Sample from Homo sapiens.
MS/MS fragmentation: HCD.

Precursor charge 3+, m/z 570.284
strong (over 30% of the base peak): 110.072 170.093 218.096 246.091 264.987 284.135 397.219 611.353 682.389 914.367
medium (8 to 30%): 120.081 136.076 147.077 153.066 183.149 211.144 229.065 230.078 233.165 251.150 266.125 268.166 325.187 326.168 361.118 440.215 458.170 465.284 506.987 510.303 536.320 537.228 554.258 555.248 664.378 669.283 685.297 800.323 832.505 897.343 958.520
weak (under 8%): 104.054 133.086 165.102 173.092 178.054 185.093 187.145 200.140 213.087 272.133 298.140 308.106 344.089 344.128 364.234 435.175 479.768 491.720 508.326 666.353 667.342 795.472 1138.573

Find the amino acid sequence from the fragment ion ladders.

Precursor: m/z 570.284; charge: 3+; neutral mass: 1707.830 Da.

The y ladder begins at 19.018 (water plus a proton) and is read from the C-terminus:
y1 147.077: +128.059 = Q
y2 284.135: +137.058 = H
y3 397.219: +113.084 = L/I
y4 510.303: +113.084 = L/I
y5 611.353: +101.050 = T
y6 682.389: +71.036 = A
y7 795.472: +113.083 = L/I
Last y ion to MH+: 913.37 = a stretch that the mass alone does not identify

From the N-terminus, the b series, with one proton (1.007) as its origin:
b2 246.091: +245.084 = maybe M + N; order not shown
b3 361.118: +115.027 = D
b4 458.170: +97.052 = P
b6 685.297: +227.127 = maybe A + R, or L/I + N, or Q + V; order not shown
b7 800.323: +115.026 = D
b8 914.367: +114.044 = N

From these steps alone: <gap 245.084>DP<gap 227.127>DNLATLLHQ. Read L as L or I.

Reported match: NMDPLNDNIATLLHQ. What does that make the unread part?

- NM: calculated 245.083, observed 245.084
- LN: calculated 227.127, observed 227.127
Peptide mass: 1707.825 Da (calculated).

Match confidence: near certain
Assignments: 147.077 is y(1) | 284.135 is y(2) | 397.219 is y(3) | 510.303 is y(4) | 611.353 is y(5) | 682.389 is y(6) | 795.472 is y(7) | 246.091 is b(2) | 361.118 is b(3) | 458.170 is b(4) | 685.297 is b(6) | 800.323 is b(7) | 914.367 is b(8) | 266.125 is y(2)-18 | 664.378 is y(6)-18 | 666.353 is y(12)-17^2+ | 229.065 is b(2)-17 | 344.089 is b(3)-17 | 897.343 is b(8)-17 | 218.096 is a(2) | 173.092 is internal AT | 183.149 is internal PL-28 | 185.093 is internal DP-28 | 211.144 is internal PL | 213.087 is internal DP | 230.078 is internal ND | 251.150 is internal LH | 325.187 is internal PLN | 326.168 is internal DPL | 344.128 is internal MDP | 364.234 is internal LLH | 440.215 is internal DPLN | 465.284 is internal TLLH | 554.258 is internal PLNDN | 667.342 is internal PLNDNI | 104.054 is imm. M | 110.072 is imm. H